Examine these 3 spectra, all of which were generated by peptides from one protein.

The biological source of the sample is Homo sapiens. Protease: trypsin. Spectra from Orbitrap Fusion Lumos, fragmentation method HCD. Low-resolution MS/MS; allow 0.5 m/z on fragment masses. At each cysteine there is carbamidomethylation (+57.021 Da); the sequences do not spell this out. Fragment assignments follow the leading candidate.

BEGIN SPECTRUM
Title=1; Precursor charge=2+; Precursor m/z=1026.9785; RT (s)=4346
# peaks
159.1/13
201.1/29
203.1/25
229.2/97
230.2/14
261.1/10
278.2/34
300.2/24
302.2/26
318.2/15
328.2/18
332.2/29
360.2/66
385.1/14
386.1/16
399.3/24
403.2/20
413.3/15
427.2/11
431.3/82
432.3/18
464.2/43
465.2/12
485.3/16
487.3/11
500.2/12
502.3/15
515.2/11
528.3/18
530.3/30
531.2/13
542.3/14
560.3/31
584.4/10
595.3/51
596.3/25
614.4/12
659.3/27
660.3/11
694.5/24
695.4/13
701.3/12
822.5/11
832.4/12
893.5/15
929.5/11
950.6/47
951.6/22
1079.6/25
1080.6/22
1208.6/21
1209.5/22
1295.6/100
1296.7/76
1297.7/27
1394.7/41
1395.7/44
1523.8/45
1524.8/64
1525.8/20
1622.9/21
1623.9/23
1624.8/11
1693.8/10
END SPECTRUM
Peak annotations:
- y2 +MK, 278.2
- y3 +W, 464.2
- y4 +M, 595.3
- y5 +V, 694.5
- y6 +Q, 822.5
- y7 +A, 893.5
- y8 +G, 950.6
- y9 +E, 1079.6
- y10 +E, 1208.6
- y11 +S, 1295.6
- y12 +V, 1394.7
- y13 +E, 1523.8
- y14 +V, 1622.9
- y15 +A, 1693.8
- b2 +VE, 229.2
- b3 +M, 360.2
- b4 +A, 431.3
- b5 +V, 530.3
- b6 +E, 659.3
- y2-NH3, 261.1
- b4-H2O, 413.3
- a2, 201.1
- a3, 332.2
- a4, 403.2
- a5, 502.3
- immonium W, 159.1
- b4 M+1, 432.3
- y3 M+1, 465.2
- b5 M+1, 531.2
- y4 M+1, 596.3
- b6 M+1, 660.3
- y5 M+1, 695.4
- y8 M+1, 951.6
- y11 M+1, 1296.7
- y12 M+1, 1395.7
- y14 M+1, 1623.9
Call: VEMAVEVSEEGAQVMWMK
How sure: confident, 99%

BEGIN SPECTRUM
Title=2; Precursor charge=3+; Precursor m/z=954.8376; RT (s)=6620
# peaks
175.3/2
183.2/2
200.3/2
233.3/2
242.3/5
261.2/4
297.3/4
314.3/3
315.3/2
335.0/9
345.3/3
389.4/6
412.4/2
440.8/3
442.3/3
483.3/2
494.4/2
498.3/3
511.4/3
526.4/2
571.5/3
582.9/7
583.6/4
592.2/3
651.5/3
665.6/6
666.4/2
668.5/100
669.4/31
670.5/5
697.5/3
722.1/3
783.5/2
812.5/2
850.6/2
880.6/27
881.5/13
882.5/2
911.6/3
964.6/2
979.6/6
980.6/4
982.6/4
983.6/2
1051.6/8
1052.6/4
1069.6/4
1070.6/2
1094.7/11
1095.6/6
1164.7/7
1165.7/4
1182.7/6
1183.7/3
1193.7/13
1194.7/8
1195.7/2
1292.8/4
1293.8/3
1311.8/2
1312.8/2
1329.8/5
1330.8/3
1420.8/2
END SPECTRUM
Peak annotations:
- y1 +R, 175.3
- y3 +AV, 345.3
- y5 +PE, 571.5
- y6 +P, 668.5
- y6^2+, 335.0
- y7 +D, 783.5
- y8 +P, 880.6
- y8^2+, 440.8
- y9 +V, 979.6
- y10 +D, 1094.7
- y11 +V, 1193.7
- y12 +V, 1292.8
- y13 +Q, 1420.8
- b4, 412.4
- b5 +V, 511.4
- b7 +GE, 697.5
- b8 +D, 812.5
- b9 +V, 911.6
- b10 +A, 982.6
- b11 +S, 1069.6
- b12 +I, 1182.7
- b13 +F, 1329.8
- b13^2+, 665.6
- b14^2+ +L, 722.1
- y6-NH3, 651.5
- b2-H2O, 183.2
- b3-H2O, 297.3
- b5-NH3, 494.4
- b10-H2O, 964.6
- b11-H2O, 1051.6
- b12-H2O, 1164.7
- b13-H2O, 1311.8
- y6 M+1, 669.4
- y8 M+1, 881.5
- y9 M+1, 980.6
- b10 M+1, 983.6
- b11 M+1, 1070.6
- y10 M+1, 1095.6
- b12 M+1, 1183.7
- y11 M+1, 1194.7
- y12 M+1, 1293.8
- b13-H2O M+1, 1312.8
- b13 M+1, 1330.8
Call: VTNPVGEDVASIFLQVVDVPDPPEAVR
How sure: confident, 99%

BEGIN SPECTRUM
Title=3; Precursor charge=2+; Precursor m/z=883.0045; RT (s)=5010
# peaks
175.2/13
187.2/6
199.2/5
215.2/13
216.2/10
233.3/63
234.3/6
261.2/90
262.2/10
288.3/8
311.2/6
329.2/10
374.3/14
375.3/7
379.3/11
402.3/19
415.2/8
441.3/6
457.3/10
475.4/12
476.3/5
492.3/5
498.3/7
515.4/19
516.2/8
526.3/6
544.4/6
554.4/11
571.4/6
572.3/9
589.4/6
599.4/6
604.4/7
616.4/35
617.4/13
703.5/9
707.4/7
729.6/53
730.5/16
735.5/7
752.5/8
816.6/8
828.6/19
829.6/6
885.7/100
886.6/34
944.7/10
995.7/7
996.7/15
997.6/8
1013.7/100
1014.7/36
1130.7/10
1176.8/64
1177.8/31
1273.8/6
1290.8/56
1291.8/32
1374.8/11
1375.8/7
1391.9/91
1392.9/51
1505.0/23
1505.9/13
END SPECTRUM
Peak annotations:
- y1 +R, 175.2
- y2 +I, 288.3
- y3 +N, 402.3
- y4 +L, 515.4
- y5 +T, 616.4
- y6 +L, 729.6
- y7 +V, 828.6
- y8 +G, 885.7
- y9 +Q, 1013.7
- y10 +Y, 1176.8
- y11 +N, 1290.8
- y12 +T, 1391.9
- y13 +I, 1505.0
- b2 +FL, 261.2
- b3 +I, 374.3
- b4 +T, 475.4
- b5 +N, 589.4
- b6 +Y, 752.5
- y5-NH3, 599.4
- y9-H2O, 995.7
- y9-NH3, 996.7
- y11-NH3, 1273.8
- y12-NH3, 1374.8
- b4-H2O, 457.3
- b5-H2O, 571.4
- b5-NH3, 572.3
- b6-NH3, 735.5
- a2, 233.3
- y4 M+1, 516.2
- y5 M+1, 617.4
- y6 M+1, 730.5
- y7 M+1, 829.6
- y8 M+1, 886.6
- y9-NH3 M+1, 997.6
- y9 M+1, 1014.7
- y10 M+1, 1177.8
- y11 M+1, 1291.8
- y12-NH3 M+1, 1375.8
- y12 M+1, 1392.9
- y13 M+1, 1505.9
Call: FLITNYQGVLTLNIR
How sure: confident, 99%

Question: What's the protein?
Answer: Myosin-binding protein C, fast-type (MYBPC2, Q14324).

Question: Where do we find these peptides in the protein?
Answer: VEMAVEVSEEGAQVMWMK (363-380), VTNPVGEDVASIFLQVVDVPDPPEAVR (620-646), FLITNYQGVLTLNIR (1094-1108).

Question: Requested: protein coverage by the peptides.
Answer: Sequence coverage is 5% (60 of 1141 residues).